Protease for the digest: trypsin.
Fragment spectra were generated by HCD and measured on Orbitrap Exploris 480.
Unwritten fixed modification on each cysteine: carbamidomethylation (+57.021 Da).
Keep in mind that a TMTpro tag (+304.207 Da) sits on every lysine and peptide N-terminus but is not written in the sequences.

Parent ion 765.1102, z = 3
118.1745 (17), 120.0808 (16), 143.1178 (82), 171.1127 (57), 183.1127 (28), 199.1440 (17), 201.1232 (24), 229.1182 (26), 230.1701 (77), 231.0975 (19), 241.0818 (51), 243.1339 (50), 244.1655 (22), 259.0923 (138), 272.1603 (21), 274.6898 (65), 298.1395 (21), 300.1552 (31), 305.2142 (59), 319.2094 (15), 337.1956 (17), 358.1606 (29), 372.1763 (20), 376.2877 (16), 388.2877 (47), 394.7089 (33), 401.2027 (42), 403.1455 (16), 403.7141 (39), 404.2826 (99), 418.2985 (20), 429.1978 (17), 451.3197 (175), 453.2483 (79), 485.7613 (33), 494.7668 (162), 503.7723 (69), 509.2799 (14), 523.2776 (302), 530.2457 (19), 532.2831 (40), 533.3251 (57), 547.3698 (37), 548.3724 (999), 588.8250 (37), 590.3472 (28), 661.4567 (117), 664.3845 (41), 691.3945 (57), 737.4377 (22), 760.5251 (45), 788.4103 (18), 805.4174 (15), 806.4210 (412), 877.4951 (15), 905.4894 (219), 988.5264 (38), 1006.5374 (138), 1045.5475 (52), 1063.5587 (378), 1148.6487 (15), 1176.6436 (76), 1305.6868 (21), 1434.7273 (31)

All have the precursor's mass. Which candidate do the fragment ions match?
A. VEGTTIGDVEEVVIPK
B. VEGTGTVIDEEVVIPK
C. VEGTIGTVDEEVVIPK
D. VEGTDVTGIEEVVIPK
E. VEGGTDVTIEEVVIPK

Candidate D: VEGTDVTGIEEVVIPK. Tally of matched b and y ions: 12 for A, 12 for B, 12 for C, 16 for D and 12 for E.

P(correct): 99%
Interpreted peaks:
143.1178,internal GI-CO
171.1127,internal GI
183.1127,internal VT-H2O
199.1440,internal VV
201.1232,internal VT
229.1182,internal EV
231.0975,internal EE-CO
241.0818,internal EE-H2O
243.1339,internal IE
259.0923,internal EE
272.1603,internal TGI
274.6898,y2(2+)
300.1552,internal GIE
305.2142,whole tag
358.1606,internal EEV
372.1763,internal IEE
376.2877,a1
401.2027,internal TGIE
403.1455,internal EGTD
404.2826,b1
429.1978,internal GIEE
451.3197,y1
533.3251,b2
548.3724,y2
590.3472,b3
661.4567,y3
691.3945,b4
760.5251,y4
788.4103,b5-H2O
806.4210,b5
877.4951,a6
905.4894,b6
988.5264,b7-H2O
1006.5374,b7
1045.5475,b8-H2O
1063.5587,b8
1148.6487,a9
1176.6436,b9
1305.6868,b10
1434.7273,b11